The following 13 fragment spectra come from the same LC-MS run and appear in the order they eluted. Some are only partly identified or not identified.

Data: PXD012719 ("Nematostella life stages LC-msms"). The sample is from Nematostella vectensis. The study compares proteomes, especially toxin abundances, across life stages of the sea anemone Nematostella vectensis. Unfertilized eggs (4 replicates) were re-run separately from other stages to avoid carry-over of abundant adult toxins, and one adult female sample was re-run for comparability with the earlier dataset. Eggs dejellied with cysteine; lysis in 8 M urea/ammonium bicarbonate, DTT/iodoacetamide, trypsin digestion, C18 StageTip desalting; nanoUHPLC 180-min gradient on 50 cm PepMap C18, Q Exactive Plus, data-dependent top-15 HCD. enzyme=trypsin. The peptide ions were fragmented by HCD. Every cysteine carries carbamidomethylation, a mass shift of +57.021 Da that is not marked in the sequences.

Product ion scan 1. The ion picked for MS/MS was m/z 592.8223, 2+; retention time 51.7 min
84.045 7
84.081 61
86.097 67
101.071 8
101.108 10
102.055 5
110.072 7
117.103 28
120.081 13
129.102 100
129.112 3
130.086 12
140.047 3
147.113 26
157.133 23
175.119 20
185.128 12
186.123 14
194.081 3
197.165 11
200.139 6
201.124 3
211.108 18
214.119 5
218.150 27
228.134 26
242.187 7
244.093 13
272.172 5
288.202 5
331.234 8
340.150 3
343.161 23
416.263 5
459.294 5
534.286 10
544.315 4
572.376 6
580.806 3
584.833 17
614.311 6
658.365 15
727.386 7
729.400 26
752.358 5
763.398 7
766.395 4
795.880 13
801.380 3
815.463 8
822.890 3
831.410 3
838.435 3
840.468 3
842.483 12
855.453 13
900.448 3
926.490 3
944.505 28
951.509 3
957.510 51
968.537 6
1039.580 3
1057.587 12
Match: VQDLANQQIR, 0.99
Molecular formula: C49H85N17O17
Matched peaks:
| m/z | ion |
|---|---|
| 175.12 | y1 |
| 288.20 | y2 |
| 416.26 | y3 |
| 544.32 | y4 |
| 658.37 | y5 |
| 729.40 | y6 |
| 842.48 | y7 |
| 957.51 | y8 |
| 228.13 | b2 |
| 343.16 | b3 |
| 534.29 | y9-H2O++ |
| 211.11 | b2-NH3 |
| 752.36 | b7-NH3 |
| 200.14 | a2 |
| 84.05 | imm Q-NH3 |
| 86.10 | imm L/I |
| 101.07 | imm Q |
| 129.11 | imm R |

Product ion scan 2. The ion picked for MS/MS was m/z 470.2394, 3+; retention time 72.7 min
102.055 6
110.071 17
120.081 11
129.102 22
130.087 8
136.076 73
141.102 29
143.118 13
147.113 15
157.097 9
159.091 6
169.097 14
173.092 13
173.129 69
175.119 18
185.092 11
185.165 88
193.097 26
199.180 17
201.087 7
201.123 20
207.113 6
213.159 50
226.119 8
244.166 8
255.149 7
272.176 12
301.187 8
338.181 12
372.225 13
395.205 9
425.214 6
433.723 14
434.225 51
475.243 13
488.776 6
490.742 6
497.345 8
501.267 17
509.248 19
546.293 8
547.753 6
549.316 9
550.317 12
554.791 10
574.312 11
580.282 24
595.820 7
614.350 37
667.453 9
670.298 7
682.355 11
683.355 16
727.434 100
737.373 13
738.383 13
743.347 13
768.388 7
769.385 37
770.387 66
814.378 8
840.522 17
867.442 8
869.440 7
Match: SILDNQYVHYR isolated at M+1, 0.95
Molecular formula: C63H94N18O19
Matched peaks:
| m/z | ion |
|---|---|
| 175.12 | y1 |
| 338.18 | y2 |
| 475.24 | y3 |
| 574.31 | y4 |
| 737.37 | y5 |
| 547.75 | y8++ |
| 201.12 | b2 |
| 173.13 | a2 |
| 110.07 | imm H |
| 136.08 | imm Y |

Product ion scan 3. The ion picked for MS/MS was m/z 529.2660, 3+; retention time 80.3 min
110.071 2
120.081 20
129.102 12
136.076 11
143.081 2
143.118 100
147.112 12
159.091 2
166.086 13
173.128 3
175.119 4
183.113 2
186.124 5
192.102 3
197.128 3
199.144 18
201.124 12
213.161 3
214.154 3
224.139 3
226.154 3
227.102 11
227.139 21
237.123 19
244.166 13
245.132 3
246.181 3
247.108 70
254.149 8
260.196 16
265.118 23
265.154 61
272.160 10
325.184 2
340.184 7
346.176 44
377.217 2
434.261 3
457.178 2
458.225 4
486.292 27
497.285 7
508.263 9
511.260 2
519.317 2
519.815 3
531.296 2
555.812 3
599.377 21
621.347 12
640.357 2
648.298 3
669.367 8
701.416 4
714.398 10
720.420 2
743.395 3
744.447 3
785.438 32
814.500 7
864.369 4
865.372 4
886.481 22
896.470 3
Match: KFQEDSEVLMMVK isolated at M+2, 0.90
Molecular formula: C69H114N16O22S2
Matched peaks:
| m/z | ion |
|---|---|
| 147.11 | y1 |
| 246.18 | y2 |
| 377.22 | y3 |
| 508.26 | y4 |
| 621.35 | y5 |
| 720.42 | y6 |
| 648.30 | b5 |
| 864.37 | b7 |
| 129.10 | y1-H2O |
| 120.08 | imm F |
| 865.37 | b7 13C |

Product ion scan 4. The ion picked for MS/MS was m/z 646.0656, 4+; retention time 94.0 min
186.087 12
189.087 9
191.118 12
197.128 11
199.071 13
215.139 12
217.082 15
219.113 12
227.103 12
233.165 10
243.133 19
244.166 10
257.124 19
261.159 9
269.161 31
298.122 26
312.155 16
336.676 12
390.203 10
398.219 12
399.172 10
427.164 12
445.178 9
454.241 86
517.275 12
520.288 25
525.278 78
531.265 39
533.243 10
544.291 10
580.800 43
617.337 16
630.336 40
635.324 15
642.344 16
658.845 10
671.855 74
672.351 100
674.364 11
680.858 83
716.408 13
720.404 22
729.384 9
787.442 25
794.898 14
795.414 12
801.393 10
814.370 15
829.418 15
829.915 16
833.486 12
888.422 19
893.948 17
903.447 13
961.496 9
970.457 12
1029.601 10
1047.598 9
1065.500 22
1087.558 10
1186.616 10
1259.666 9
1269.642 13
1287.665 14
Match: none found

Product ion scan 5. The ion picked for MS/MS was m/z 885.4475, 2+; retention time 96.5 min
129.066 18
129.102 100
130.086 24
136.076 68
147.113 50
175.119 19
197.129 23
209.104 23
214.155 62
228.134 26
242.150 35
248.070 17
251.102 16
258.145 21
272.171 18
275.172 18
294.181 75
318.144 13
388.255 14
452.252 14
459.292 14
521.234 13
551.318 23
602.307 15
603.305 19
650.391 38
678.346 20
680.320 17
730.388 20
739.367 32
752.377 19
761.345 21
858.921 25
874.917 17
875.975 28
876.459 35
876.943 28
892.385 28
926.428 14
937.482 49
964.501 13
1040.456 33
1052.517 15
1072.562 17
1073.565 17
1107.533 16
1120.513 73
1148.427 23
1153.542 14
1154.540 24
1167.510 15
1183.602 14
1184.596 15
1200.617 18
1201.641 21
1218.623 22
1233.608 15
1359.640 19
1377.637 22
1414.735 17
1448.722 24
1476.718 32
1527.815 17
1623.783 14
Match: RIISMEMGSDIGSVFK, 0.85 or anything else, 0.15
Molecular formula: C76H128N20O24S2
Matched peaks:
| m/z | ion |
|---|---|
| 147.11 | y1 |
| 294.18 | y2 |
| 650.39 | y6 |
| 730.39 | b6 |
| 1120.51 | b10 |
| 1233.61 | b11 |
| 1377.64 | b13 |
| 1476.72 | b14 |
| 1623.78 | b15 |
| 129.10 | y1-H2O |
| 130.09 | y1-NH3 |
| 1359.64 | b13-H2O |
| 680.32 | b13-H2O++ |
| 1448.72 | a14 |
| 876.94 | precursor-NH3++ |
| 258.15 | internal-IGS |

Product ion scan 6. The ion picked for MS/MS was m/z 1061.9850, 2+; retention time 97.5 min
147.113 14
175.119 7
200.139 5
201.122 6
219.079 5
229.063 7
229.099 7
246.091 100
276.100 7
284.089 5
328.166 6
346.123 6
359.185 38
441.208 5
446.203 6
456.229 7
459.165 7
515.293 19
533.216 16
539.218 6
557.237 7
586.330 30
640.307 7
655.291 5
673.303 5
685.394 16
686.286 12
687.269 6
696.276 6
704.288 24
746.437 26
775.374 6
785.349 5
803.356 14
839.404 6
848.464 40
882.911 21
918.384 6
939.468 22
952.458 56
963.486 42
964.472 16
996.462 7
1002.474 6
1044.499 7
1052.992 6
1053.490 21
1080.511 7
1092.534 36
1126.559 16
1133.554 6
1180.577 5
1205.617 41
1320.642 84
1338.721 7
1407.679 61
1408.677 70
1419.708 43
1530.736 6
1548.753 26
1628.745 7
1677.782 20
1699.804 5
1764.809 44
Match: SMGFAGYPMVQPSQAQMYK isolated at M+2, 0.85 or anything else, 0.15
Molecular formula: C94H141N23O27S3
Matched peaks:
| m/z | ion |
|---|---|
| 147.11 | y1 |
| 441.21 | y3 |
| 640.31 | y5 |
| 952.46 | y8 |
| 1080.51 | y9 |
| 1407.68 | y12 |
| 219.08 | b2 |
| 276.10 | b3 |
| 533.22 | b6-H2O |
| 696.28 | b7-H2O |
| 1408.68 | y12 13C |

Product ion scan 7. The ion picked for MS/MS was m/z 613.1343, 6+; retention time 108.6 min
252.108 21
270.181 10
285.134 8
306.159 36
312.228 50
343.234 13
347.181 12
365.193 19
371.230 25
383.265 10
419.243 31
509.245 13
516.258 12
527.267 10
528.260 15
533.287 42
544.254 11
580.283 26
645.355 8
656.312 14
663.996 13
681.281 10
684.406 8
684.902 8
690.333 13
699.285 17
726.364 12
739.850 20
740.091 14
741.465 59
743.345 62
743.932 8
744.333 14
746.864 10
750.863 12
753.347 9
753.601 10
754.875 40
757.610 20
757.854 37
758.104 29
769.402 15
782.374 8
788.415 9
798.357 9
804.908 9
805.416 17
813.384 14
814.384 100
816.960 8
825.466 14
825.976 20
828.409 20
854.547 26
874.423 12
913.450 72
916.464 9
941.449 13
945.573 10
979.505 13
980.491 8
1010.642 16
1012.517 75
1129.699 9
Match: HNLYQLFHYLNHWNHFGSCYRPAALNIMR isolated at M+1, 0.80 or HNLYQLFHYLN(deam)HWNHFGSCYRPAALNIMR, 0.05 or anything else, 0.15
Either deamidation, or the instrument picked a heavier isotope.
Matched peaks, assuming the first:
| m/z | ion |
|---|---|
| 306.16 | y2 |
| 419.24 | y3 |
| 533.29 | y4 |
| 726.36 | y12++ |
| 754.88 | y13++ |
| 828.41 | y14++ |
| 252.11 | b2 |
| 365.19 | b3 |
| 528.26 | b4 |
| 656.31 | b5 |
| 769.40 | b6 |
| 916.46 | b7 |
| 527.27 | b8++ |
| 516.26 | y4-NH3 |
| 347.18 | b3-H2O |
| 782.37 | b12-NH3++ |

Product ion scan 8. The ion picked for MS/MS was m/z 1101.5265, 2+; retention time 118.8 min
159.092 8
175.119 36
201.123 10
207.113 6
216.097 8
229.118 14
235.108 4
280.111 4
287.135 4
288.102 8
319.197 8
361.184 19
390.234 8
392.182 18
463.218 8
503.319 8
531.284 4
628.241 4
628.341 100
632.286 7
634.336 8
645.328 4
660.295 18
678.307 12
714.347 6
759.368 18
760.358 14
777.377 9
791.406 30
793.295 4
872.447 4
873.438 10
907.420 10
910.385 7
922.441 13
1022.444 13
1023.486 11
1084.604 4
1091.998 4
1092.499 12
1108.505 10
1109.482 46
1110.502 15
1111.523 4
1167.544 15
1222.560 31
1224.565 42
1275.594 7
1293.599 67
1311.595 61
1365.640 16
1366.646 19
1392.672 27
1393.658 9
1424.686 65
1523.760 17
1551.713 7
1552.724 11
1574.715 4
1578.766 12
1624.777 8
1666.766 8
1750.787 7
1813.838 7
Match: DLYANTVLSGGSTMYPGIADR isolated at M+1, 0.90
Molecular formula: C95H149N25O33S
Matched peaks:
| m/z | ion |
|---|---|
| 175.12 | y1 |
| 361.18 | y3 |
| 531.28 | y5 |
| 628.34 | y6 |
| 791.41 | y7 |
| 922.44 | y8 |
| 1023.49 | y9 |
| 1167.54 | y11 |
| 1224.57 | y12 |
| 1311.60 | y13 |
| 1424.69 | y14 |
| 1523.76 | y15 |
| 1624.78 | y16 |
| 229.12 | b2 |
| 392.18 | b3 |
| 463.22 | b4 |
| 678.31 | b6 |
| 777.38 | b7 |
| 1293.60 | y13-H2O |
| 660.30 | b6-H2O |
| 759.37 | b7-H2O |
| 760.36 | b7-NH3 |
| 872.45 | b8-H2O |
| 873.44 | b8-NH3 |
| 201.12 | a2 |
| 1092.50 | precursor-NH3++ |
| 207.11 | internal-YA-CO |
| 216.10 | internal-NT |
| 235.11 | internal-YA |
| 287.14 | internal-ANT |

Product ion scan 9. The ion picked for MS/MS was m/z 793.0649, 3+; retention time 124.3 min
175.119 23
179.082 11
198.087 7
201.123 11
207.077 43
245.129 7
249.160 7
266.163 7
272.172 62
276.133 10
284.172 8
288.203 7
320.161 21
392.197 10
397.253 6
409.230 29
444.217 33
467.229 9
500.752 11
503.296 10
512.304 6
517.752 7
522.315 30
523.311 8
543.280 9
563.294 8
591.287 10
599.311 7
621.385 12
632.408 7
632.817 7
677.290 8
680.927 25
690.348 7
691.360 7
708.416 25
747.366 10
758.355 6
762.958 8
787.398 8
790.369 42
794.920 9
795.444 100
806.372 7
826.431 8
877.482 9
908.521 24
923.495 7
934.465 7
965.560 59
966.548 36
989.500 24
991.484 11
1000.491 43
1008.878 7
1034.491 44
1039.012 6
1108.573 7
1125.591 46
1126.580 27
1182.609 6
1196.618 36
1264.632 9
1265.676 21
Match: (carb)-GFKGEDLPFFACGISSVIHPR, 0.65 or anything else, 0.35
Matched peaks:
| m/z | ion |
|---|---|
| 175.12 | y1 |
| 272.17 | y2 |
| 409.23 | y3 |
| 522.32 | y4 |
| 621.39 | y5 |
| 708.42 | y6 |
| 795.44 | y7 |
| 908.52 | y8 |
| 965.56 | y9 |
| 1125.59 | y10 |
| 563.29 | y10++ |
| 1196.62 | y11 |
| 677.29 | b6 |
| 790.37 | b7 |
| 444.22 | b8++ |
| 1034.49 | b9 |
| 517.75 | b9++ |
| 591.29 | b10++ |
| 787.40 | precursor-NH3+++ |
| 201.12 | internal-IS |
| 245.13 | internal-PF |
| 392.20 | internal-PFF |

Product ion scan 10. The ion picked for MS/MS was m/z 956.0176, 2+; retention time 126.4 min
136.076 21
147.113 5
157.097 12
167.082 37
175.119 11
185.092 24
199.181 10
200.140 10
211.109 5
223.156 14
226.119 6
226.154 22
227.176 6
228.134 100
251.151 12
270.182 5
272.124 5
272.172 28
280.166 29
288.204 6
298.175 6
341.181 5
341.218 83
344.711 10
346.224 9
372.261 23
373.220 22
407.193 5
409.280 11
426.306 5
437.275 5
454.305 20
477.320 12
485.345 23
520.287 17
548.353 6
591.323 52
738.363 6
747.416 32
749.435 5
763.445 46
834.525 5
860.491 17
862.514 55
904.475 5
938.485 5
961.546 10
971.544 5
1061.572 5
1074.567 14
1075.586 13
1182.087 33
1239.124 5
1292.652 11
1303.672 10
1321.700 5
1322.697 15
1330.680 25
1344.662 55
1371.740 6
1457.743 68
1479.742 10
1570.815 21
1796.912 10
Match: LNLLLN(-nh3)GDNTLGVAFTPR, 0.70 or anything else, 0.30
Matched peaks:
| m/z | ion |
|---|---|
| 175.12 | y1 |
| 272.17 | y2 |
| 373.22 | y3 |
| 520.29 | y4 |
| 591.32 | y5 |
| 747.42 | y7 |
| 860.49 | y8 |
| 961.55 | y9 |
| 1075.59 | y10 |
| 1344.66 | y13 |
| 1457.74 | y14 |
| 1570.82 | y15 |
| 228.13 | b2 |
| 341.22 | b3 |
| 454.31 | b4 |
| 211.11 | b2-NH3 |
| 437.28 | b4-NH3 |
| 1303.67 | b13-NH3 |
| 200.14 | a2 |
| 426.31 | a4 |
| 157.10 | internal-GV |
| 199.18 | internal-LL-CO |
| 227.18 | internal-LL |
| 270.18 | internal-LGV |

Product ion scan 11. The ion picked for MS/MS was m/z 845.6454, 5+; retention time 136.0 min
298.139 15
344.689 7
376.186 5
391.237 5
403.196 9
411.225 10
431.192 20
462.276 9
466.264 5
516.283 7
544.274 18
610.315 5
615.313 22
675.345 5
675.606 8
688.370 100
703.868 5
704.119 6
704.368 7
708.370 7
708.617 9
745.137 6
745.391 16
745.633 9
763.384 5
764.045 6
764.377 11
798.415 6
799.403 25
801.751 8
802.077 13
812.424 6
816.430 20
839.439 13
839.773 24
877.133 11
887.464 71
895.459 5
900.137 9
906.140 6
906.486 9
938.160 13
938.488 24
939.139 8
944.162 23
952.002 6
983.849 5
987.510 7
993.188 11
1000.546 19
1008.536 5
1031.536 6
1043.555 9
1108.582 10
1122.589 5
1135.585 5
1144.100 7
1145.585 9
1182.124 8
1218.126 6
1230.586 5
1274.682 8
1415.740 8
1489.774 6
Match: MIPADFLAPIETHNPISN(deam)GLHHQILLSNFLAQPEALMK isolated at M+2, 0.25 or MIPADFLAPIETHNPISNGLHHQILLSNFLAQPEALMK isolated at M+3, 0.20 or MIPADFLAPIETHNPISNGLHHQILLSN(deam)FLAQPEALMK isolated at M+2, 0.10 or MIPADFLAPIETHN(deam)PISNGLHHQILLSNFLAQPEALMK isolated at M+2, 0.05 or anything else, 0.40
Either deamidation, or the instrument picked a heavier isotope.
Matched peaks, assuming the first:
| m/z | ion |
|---|---|
| 391.24 | y3 |
| 462.28 | y4 |
| 688.37 | y6 |
| 344.69 | y6++ |
| 816.43 | y7 |
| 887.46 | y8 |
| 1000.55 | y9 |
| 798.42 | y7-H2O |
| 799.40 | y7-NH3 |
| 938.49 | b9-H2O |
| 298.14 | internal-PEA |
| 376.19 | internal-DFL |
| 411.23 | internal-APIE |
| 431.19 | internal-PADF |
| 544.27 | internal-PADFL |
| 615.31 | internal-PADFLA |

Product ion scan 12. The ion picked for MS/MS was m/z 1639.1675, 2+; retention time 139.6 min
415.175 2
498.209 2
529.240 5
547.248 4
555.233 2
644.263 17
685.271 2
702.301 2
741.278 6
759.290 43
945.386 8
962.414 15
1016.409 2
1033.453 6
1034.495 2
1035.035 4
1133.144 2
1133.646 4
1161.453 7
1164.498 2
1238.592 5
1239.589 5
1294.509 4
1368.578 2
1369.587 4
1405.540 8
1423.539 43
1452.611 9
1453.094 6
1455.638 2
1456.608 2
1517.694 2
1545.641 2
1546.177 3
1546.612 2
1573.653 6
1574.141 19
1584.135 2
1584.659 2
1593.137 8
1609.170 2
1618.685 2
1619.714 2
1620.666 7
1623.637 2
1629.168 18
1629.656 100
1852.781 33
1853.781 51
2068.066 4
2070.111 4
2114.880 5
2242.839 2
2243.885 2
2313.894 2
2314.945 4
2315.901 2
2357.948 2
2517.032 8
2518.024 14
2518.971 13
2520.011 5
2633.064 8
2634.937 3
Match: EGGERDDCLEFDSFYSGFMAPYFGCYR isolated at M+2, 0.99
Molecular formula: C145H195N35O47S3
Matched peaks:
| m/z | ion |
|---|---|
| 498.21 | y3 |
| 555.23 | y4 |
| 702.30 | y5 |
| 962.41 | y7 |
| 1033.45 | y8 |
| 1164.50 | y9 |
| 1368.58 | y11 |
| 1455.64 | y12 |
| 1618.69 | y13 |
| 1852.78 | y15 |
| 2114.88 | y17 |
| 2243.89 | y18 |
| 2517.03 | y20 |
| 1573.65 | y26++ |
| 529.24 | b5 |
| 644.26 | b6 |
| 759.29 | b7 |
| 1161.45 | b10 |
| 1423.54 | b12 |
| 2242.84 | b19 |
| 2313.89 | b20 |
| 685.27 | y5-NH3 |
| 945.39 | y7-NH3 |
| 1016.41 | y8-NH3 |
| 741.28 | b7-H2O |
| 1405.54 | b12-H2O |
| 1629.17 | precursor-H2O++ |
| 1629.66 | precursor-NH3++ |
| 1369.59 | y11 13C |
| 1574.14 | y26++ 13C |
| 1853.78 | y15 13C |
| 2518.02 | y20 13C |

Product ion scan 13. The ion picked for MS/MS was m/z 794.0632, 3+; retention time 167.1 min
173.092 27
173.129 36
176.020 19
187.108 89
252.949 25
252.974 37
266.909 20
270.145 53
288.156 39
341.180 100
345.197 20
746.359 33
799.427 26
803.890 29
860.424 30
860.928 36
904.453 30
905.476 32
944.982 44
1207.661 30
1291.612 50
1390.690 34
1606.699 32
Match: SVTAMGILNTVETMMHVLESSK isolated at M+2, 0.85 or SVTAMGILN(deam)TVETMMHVLESSK isolated at M+1, 0.05
Either deamidation, or the instrument picked a heavier isotope.
Molecular formula: C100H172N26O34S3
Matched peaks, assuming the first:
| m/z | ion |
|---|---|
| 799.43 | y7 |
| 1291.61 | y11 |
| 1390.69 | y12 |
| 746.36 | y13++ |
| 944.98 | y17++ |
| 187.11 | b2 |
| 288.16 | b3 |
| 270.15 | b3-H2O |
| 341.18 | b4-H2O |
| 173.09 | internal-TA |